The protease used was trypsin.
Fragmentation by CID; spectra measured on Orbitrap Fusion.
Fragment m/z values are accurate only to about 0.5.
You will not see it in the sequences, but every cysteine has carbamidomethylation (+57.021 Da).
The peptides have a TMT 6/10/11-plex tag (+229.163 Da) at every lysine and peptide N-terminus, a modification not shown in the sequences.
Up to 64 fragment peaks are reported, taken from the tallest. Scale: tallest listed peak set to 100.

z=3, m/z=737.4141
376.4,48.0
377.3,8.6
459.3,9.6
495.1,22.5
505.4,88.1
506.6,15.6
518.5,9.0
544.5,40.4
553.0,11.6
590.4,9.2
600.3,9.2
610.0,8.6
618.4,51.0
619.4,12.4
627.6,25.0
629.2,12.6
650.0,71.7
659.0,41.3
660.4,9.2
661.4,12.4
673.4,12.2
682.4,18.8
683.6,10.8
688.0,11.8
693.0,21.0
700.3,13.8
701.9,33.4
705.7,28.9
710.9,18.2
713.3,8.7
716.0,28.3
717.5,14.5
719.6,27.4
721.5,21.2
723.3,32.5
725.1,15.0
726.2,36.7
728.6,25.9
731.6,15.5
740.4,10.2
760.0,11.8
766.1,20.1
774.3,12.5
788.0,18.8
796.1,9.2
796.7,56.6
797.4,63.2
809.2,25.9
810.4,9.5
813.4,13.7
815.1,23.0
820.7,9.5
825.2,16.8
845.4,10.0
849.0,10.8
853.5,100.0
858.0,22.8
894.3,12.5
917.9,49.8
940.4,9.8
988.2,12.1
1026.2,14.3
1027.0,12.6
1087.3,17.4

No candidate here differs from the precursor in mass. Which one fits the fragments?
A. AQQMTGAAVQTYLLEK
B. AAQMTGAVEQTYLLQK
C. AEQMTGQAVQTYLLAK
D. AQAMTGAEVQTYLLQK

A, AQQMTGAAVQTYLLEK.

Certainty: very strong
Marked peaks: 376.4 y(1), 377.3 y(1) isotope, 495.1 b(8) 2+, 505.4 y(2), 506.6 y(2) isotope, 544.5 b(9) 2+, 618.4 y(3), 619.4 y(3) isotope, 650.0 b(11)-H2O 2+, 659.0 b(11) 2+, 731.6 y(4), 740.4 b(12) 2+, 797.4 b(13) 2+, 853.5 b(14) 2+, 917.9 b(15) 2+